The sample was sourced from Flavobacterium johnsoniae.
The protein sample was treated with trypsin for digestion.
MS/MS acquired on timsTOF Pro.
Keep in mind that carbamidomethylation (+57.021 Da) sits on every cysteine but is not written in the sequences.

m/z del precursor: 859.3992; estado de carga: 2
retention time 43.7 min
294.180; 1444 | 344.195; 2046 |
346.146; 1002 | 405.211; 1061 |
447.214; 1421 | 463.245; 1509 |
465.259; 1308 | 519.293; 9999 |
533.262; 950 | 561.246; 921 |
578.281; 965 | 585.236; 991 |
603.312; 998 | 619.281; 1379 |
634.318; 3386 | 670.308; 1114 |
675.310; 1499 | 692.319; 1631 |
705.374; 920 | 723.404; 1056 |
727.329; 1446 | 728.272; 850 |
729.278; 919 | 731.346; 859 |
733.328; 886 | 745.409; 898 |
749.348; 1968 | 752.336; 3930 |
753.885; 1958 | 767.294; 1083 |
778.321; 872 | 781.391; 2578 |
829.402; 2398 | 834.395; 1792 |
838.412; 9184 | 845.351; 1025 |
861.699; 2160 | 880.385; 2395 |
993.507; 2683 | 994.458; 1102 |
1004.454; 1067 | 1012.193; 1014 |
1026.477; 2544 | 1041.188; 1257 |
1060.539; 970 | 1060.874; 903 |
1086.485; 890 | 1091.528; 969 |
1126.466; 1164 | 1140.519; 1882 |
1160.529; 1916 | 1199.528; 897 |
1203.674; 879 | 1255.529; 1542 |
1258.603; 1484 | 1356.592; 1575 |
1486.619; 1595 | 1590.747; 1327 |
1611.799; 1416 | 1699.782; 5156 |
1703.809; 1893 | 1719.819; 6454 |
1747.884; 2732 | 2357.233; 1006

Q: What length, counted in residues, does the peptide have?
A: The peptide is 15 residues long.

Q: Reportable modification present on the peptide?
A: No, nothing to report.

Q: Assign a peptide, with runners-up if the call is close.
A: ITFTDNGMGFDPQFK
Confidence: 99%
Not ruled out: none

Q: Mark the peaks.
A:
519.293 → y(4)
838.412 → y(7)
752.336 → y(13)^2+
634.318 → y(5)
781.391 → y(6)
1026.477 → y(9)
880.385 → b(8)
344.195 → b(3)-H2O
749.348 → b(7)
1140.519 → y(10)
692.319 → b(6)
1486.619 → y(13)-NH3
1356.592 → y(12)
1255.529 → y(11)
675.310 → b(6)-NH3
294.180 → y(2)
619.281 → y(11)-H2O^2+
405.211 → y(3)-NH3
578.281 → b(5)
731.346 → b(7)-H2O

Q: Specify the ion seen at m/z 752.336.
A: The m/z 752.336 peak is y(13)^2+, meaning the last 13 residues (FTDNGMGFDPQFK), charge 2+.

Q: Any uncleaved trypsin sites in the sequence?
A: No missed cleavages.

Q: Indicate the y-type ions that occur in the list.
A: y2, y4, y5, y6, y7, y9, y10, y11, y12 and y13.